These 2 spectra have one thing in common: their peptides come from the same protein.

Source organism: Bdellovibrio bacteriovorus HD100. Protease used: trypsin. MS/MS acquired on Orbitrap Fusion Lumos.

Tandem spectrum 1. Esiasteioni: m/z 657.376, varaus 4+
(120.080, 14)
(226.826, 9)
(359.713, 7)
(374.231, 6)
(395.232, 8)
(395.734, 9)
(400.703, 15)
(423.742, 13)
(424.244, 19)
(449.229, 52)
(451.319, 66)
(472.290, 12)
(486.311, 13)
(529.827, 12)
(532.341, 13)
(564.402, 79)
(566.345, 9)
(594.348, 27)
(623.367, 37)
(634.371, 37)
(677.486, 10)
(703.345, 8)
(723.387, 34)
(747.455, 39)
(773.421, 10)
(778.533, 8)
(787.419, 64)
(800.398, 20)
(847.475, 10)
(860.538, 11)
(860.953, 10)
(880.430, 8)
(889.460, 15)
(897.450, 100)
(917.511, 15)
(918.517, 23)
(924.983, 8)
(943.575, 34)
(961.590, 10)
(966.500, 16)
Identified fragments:
451.319	y1
564.402	y2
677.486	y3
778.533	y4
486.311	b3++
529.827	b4++
594.348	b5++
723.387	b7++
787.419	b8++
860.953	b9++
889.460	b10++
924.983	b11++
966.500	b12-H2O++
120.080	Imm-F
Shortlist:
  [TMTpro]-SK[TMTpro]FSEEEQFGATIIK[TMTpro]: 99%
Likely interfering peptide: [TMTpro]-ESILLTIPPGSQAGQR/3 at m/z 657.71, with b3 634.371, y7 703.345, b4 747.455, y8 800.398, b5 860.538, y9 897.450, b6 961.590

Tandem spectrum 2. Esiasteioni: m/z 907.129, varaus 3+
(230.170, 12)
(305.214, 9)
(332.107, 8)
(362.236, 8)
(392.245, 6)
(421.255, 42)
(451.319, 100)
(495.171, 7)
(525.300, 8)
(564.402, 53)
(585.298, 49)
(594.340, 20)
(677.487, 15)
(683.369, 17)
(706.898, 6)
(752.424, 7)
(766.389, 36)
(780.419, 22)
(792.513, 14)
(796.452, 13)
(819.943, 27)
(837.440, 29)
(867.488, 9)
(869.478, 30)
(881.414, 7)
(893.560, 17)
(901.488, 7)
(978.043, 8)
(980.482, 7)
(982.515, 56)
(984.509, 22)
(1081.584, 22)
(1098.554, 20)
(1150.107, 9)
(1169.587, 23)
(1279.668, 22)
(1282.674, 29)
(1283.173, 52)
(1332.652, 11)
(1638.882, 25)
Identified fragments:
451.319	y1
564.402	y2
677.487	y3
792.513	y4
893.560	y5
392.245	b1
594.340	b3
780.419	b4
837.440	b5
984.509	b6
1098.554	b7
1169.587	b8
1332.652	b9
1282.674	y8-H2O
752.424	a4
332.107	internal SDE
495.171	internal YSDE
305.214	intact tag
Shortlist:
  [TMTpro]-STTWGFNAYSDEYTDLIK[TMTpro]: 99%
Likely interfering peptide: [TMTpro]-GYGTLADVPEK[TMTpro]VDMVDVFR/3 at m/z 907.16, with y3 421.255, b2 525.300, b4 683.369, y6 766.389, b5 796.452, b6 867.488, y7 881.414, y8 980.482, b7 982.515, b8 1081.584, y11 1638.882

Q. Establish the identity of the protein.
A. Chaperonin GroEL (groEL, Q6MRI1).

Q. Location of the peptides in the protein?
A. SKFSEEEQFGATIIK (428-442), STTWGFNAYSDEYTDLIK (472-489).

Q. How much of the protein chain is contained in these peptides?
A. The covered part amounts to 33 of 546 residues (6%).